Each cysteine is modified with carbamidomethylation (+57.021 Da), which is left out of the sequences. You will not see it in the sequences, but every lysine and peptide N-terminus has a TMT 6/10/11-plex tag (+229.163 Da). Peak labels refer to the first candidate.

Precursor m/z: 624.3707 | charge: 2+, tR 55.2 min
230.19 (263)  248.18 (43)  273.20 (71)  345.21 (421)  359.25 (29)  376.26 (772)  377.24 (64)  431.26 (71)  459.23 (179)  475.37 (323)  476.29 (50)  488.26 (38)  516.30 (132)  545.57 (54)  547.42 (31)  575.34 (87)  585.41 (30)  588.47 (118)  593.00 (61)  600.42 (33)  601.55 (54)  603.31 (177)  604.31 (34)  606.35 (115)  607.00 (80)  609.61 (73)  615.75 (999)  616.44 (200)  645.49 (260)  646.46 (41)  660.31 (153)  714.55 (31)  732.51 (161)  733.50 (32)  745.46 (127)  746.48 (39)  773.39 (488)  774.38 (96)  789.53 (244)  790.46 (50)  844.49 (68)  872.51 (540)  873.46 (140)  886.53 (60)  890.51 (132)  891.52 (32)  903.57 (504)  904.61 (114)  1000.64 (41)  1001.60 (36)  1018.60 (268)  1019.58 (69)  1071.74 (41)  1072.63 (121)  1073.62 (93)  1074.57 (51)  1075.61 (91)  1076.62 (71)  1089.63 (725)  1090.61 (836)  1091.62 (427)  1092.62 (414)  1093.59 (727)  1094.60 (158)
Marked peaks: y1+ (376.26); y2+ (475.37); y3+ (588.47); y4+ (645.49); y5+ (732.51); y6+ (789.53); y7+ (903.57); b1+ (345.21); b2+ (459.23); b3+ (516.30); b4+ (603.31); b5+ (660.31); b6+ (773.39); b7+ (872.51); y1-NH3+ (359.25); y5-H2O+ (714.55); y7-NH3+ (886.53); b4-H2O+ (585.41); a2+ (431.26); a3+ (488.26); a4+ (575.34); a6+ (745.46); a7+ (844.49); precursor-H2O++ (615.75); y1+ iso1 (377.24); y2+ iso1 (476.29); b4+ iso1 (604.31); y4+ iso1 (646.46); y5+ iso1 (733.50); b6+ iso1 (774.38); y6+ iso1 (790.46); b7+ iso1 (873.46); y7+ iso1 (904.61)
Candidates, best first:
1. DNGSGLVK	confident
Modifications: only the fixed ones
Calculated monoisotopic mass: 1246.7287 Da
Mass error: -1.5 ppm
Matched intensity: 55%
Bond coverage: 7 of 7
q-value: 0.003
Specificity: one end was not made by the enzyme
Residues whose order the peaks leave open: none

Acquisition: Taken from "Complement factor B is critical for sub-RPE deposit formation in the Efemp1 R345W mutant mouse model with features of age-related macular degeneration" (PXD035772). Sample origin: Mus musculus. The digest was prepared with trypsin. Instrument = Orbitrap Fusion Lumos; fragmentation = CID. The fragment scans are low resolution (about ±0.5 m/z).